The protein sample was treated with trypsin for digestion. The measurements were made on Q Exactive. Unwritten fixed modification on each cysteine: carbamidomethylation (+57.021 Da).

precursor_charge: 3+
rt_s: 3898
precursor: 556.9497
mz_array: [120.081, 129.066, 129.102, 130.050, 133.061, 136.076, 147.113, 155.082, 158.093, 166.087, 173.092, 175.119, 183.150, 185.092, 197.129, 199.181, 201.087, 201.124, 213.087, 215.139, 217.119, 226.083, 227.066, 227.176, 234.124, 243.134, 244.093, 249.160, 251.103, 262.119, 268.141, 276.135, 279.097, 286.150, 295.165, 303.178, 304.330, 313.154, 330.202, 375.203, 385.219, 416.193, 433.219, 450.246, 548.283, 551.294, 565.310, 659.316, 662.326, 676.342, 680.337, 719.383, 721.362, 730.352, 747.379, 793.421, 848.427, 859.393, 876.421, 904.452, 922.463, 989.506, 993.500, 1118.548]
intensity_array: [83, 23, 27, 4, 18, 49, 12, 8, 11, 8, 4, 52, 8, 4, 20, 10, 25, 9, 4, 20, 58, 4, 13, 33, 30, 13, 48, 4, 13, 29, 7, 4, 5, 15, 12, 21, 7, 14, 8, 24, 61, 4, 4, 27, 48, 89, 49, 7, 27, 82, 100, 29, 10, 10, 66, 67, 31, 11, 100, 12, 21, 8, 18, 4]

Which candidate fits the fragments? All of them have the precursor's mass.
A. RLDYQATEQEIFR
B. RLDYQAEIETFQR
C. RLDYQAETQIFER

B, that is, RLDYQAEIETFQR. Series b and y, matched ions: 8 for A, 15 for B and 9 for C.

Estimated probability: 0.99
Matched peaks: {"y5": 680.337, "b7": 876.421, "y4": 551.294, "F immonium": 120.081, "b5": 676.342, "y6": 793.421, "b6": 747.379, "b3": 385.219, "y1": 175.119, "Y immonium": 136.076, "b4": 548.283, "a7": 848.427, "a6": 719.383, "y5-H2O": 662.326, "y3": 450.246, "int AE": 201.087, "y2": 303.178, "y7": 922.463, "int EI-CO": 215.139, "y8": 993.500, "y2-NH3": 286.150, "int EI": 243.134, "int DY-CO": 251.103, "y7-H2O": 904.452, "b7-NH3": 859.393, "y1-NH3": 158.093, "b6-NH3": 730.352, "b8": 989.506, "b5-NH3": 659.316, "int DY": 279.097, "int AE-CO": 173.092, "int FQ": 276.135, "y3-NH3": 433.219, "b9": 1118.548}